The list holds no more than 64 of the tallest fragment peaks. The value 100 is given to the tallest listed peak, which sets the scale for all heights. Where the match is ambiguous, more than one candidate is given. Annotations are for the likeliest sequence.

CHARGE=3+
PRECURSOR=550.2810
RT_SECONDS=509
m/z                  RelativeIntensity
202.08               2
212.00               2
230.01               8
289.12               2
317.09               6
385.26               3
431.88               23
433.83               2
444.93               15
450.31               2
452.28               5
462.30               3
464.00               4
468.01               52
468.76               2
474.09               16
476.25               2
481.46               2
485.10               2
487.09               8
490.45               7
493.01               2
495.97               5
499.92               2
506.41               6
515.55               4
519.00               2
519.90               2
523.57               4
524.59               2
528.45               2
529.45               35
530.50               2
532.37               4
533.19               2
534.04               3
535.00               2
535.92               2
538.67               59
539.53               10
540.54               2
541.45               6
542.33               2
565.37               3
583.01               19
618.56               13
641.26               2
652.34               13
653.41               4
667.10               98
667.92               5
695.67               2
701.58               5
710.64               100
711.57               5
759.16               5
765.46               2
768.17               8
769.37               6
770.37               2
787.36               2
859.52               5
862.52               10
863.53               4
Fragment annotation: y(13)++ at 710.64, y(12)++ at 667.10, y(7)++ at 431.88, y(10)++ at 583.01, y(13)+++ at 474.09, y(12)+++ at 444.93, y(11)++ at 618.56, y(5) at 652.34, y(7) at 862.52, b(2) at 230.01, b(3) at 317.09, y(8)++ at 495.97, y(3) at 452.28, y(5) M+1 at 653.41, y(7) M+1 at 863.53, y(4) at 565.37, b(5) at 485.10, b(8) at 787.36, y(6) at 765.46
Possible identities:
1. [Carbamidomethyl]-GDSPASSKPISINYR - 0.80
2. GD[Carbamidomethyl]SPASSKPISINYR - 0.05
Too few site-determining ions to place the modification firmly.
Protein match: Fibronectin (FN1, P02751); Position in protein: 1616-1630; Taxon: Homo sapiens

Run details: Organism: Homo sapiens. Sample details: clinical group: degenerated disc. Proteins were proteolysed with trypsin. MS instrument: LTQ Orbitrap Velos | fragmentation: CID. Fragment masses are of low resolution, good to about 0.5 m/z.